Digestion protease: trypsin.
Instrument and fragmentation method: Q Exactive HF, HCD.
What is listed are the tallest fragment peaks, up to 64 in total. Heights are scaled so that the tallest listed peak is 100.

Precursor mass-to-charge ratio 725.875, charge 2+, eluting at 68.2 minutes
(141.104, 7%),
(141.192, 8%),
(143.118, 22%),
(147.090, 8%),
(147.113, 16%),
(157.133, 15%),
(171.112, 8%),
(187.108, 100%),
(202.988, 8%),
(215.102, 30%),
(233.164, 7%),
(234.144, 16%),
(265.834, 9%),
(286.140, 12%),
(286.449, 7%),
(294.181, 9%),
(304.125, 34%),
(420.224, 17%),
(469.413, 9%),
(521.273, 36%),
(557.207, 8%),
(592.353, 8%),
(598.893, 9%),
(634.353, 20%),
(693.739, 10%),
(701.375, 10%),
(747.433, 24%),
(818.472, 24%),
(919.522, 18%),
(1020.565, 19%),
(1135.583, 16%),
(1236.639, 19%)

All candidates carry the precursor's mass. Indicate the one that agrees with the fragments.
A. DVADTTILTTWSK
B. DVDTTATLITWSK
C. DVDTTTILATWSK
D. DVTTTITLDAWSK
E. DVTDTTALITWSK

Choice E, DVTDTTALITWSK.

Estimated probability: 0.99
Interpreted peaks: {"147.113": "y1", "234.144": "y2", "420.224": "y3", "521.273": "y4", "634.353": "y5", "747.433": "y6", "818.472": "y7", "919.522": "y8", "1020.565": "y9", "1135.583": "y10", "1236.639": "y11", "215.102": "b2", "187.108": "a2"}